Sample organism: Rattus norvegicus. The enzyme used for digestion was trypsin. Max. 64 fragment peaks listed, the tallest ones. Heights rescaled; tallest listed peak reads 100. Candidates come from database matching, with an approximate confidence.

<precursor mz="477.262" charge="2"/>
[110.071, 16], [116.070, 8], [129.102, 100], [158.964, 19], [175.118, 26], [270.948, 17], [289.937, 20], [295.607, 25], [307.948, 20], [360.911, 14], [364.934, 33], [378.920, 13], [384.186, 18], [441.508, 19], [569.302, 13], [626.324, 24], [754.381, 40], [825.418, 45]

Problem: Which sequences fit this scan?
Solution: KAGAGPAPER
Conf.: 99%
Not ruled out: none in contention

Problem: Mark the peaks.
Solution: y9 at 825.418, y8 at 754.381, y1 at 175.118, y6 at 626.324, y3-NH3 at 384.186, y5 at 569.302

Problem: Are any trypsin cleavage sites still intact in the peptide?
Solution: Yes; the enzyme missed 1, after K1.